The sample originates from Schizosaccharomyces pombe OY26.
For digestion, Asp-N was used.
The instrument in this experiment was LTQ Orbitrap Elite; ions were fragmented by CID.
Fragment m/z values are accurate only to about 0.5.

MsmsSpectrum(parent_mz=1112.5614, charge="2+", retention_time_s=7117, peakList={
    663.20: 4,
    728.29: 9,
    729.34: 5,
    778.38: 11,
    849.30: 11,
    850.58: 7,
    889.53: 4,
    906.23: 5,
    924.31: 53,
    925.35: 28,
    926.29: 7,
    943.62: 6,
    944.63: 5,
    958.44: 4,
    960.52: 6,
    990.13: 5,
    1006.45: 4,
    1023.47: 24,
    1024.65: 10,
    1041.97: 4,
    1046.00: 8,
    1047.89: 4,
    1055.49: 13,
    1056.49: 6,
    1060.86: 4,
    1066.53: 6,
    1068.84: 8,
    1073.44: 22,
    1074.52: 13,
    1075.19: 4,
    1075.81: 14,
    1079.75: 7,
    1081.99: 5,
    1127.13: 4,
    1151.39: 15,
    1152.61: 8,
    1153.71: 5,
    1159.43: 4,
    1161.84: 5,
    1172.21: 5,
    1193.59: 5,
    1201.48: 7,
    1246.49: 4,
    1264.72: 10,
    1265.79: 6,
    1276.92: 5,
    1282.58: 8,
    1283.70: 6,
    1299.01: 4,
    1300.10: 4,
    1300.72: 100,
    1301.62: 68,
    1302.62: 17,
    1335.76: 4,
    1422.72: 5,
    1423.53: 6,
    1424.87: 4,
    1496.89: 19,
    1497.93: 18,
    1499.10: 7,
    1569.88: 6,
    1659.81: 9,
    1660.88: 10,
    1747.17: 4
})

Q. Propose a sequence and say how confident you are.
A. DLQGLQFSALKVPVYSTDDAG [0.99]

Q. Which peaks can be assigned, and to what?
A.
ion	m/z
y7	728.29
y7 isotope	729.34
y16++	849.30
b8	889.53
y9	924.31
y9 isotope	925.35
b9-NH3	943.62
b9-NH3 isotope	944.63
b9	960.52
y10	1023.47
y10 isotope	1024.65
b10-H2O or y20++	1055.49
b10	1073.44
b10 isotope	1074.52
y11	1151.39
b11	1201.48
y12-H2O	1246.49
y12	1264.72
y12 isotope	1265.79
b12-H2O	1282.58
b12	1300.72
b12 isotope	1301.62
y13	1335.76
y14	1422.72
b14	1496.89
b14 isotope	1497.93
y15	1569.88
b15	1659.81
b15 isotope	1660.88

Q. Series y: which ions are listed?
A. y7, y9, y10, y11, y12, y13, y14, y15 and y16.